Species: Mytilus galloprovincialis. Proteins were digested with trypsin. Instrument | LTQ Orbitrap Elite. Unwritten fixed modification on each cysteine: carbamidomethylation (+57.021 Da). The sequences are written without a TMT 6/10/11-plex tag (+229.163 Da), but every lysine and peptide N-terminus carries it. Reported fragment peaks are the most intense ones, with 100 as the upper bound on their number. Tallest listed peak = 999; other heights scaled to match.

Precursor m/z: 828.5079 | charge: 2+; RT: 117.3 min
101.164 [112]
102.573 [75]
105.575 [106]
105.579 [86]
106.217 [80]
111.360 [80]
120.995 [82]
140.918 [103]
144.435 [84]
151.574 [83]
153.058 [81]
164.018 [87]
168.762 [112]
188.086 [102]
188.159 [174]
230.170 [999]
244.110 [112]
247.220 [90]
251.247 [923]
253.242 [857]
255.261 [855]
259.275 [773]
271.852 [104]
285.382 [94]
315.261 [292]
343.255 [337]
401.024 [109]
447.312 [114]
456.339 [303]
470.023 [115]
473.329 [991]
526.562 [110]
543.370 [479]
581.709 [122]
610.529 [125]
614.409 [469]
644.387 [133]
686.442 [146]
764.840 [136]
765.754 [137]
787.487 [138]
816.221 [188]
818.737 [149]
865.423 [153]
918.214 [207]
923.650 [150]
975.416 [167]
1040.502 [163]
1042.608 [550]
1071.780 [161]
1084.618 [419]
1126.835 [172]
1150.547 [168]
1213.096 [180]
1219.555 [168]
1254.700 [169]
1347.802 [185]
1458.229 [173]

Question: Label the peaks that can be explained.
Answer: y2 = 473.33, y4 = 686.44, y5 = 787.49, y8 = 1042.61, b1 = 343.26, b2 = 456.34, b3 = 543.37, b4 = 614.41, b9 = 1084.62, a1 = 315.26, intact tag = 230.17

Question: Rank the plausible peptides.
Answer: ILSAPTGTNVPK (99%)

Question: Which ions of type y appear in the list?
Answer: y2, y4, y5 and y8.

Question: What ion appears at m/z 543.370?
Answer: The m/z 543.370 peak is b3, meaning the first 3 residues (ILS), charge 1+.

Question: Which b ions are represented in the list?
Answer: b1, b2, b3, b4 and b9.